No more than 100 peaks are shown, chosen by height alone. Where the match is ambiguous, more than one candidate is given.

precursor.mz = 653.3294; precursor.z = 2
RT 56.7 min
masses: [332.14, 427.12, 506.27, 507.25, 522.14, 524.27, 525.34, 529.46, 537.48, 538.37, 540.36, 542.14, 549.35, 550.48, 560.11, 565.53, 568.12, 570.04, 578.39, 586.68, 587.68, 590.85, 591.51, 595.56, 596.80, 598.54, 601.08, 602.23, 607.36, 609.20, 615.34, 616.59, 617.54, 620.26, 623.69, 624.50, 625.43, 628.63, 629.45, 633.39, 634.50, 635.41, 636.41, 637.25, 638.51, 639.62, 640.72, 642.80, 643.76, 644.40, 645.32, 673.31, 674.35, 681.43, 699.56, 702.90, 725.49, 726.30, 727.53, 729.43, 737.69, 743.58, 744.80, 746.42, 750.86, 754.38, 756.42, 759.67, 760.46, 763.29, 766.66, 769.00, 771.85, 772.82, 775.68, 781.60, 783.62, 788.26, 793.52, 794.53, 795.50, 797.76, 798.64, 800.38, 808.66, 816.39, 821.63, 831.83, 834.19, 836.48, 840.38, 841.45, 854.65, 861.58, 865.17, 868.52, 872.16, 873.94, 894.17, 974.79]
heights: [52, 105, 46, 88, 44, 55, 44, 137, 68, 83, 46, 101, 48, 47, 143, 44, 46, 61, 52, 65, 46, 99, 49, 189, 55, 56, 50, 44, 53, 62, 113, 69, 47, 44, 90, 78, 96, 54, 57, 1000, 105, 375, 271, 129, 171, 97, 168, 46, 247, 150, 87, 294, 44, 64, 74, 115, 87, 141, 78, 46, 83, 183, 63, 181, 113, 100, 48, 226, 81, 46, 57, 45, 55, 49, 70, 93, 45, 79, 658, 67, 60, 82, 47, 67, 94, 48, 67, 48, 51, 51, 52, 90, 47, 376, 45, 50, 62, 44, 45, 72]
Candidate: DDTLDIPTFLR 99%
Modified residues: none
Error: -13.0 ppm
Backbone bonds with an ion: 5 of 10
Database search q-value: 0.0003
Species: Bacillus subtilis
Measured neutral mass: 1304.644 Da
Termini: one end was not made by the enzyme
Residues whose order the peaks leave open: P7-R11
Peak assignments: 332.14 b3 | 427.12 b4-18 | 538.37 y9^2+ | 542.14 b5-18 | 560.11 b5 | 615.34 y5-18 | 633.39 y5 | 634.50 y5 M+1 | 644.40 parent-18^2+ | 673.31 b6 | 674.35 b6 M+1 | 729.43 y6-17 | 746.42 y6 | 861.58 y7

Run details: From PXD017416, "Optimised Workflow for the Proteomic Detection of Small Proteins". Sample from Bacillus subtilis subsp. subtilis str. 168. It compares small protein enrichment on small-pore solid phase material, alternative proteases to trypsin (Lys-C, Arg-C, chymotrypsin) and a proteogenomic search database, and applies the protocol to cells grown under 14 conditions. Recorded for this sample: strain: 168 trp+; material: cells (intracellular proteins); extract: Arg-C digest; method: LTQ Orbitrap Elite, CID. Proteolytic enzyme: trypsin. Fragmentation | CID. MS2 resolution: low (0.5 m/z tolerance).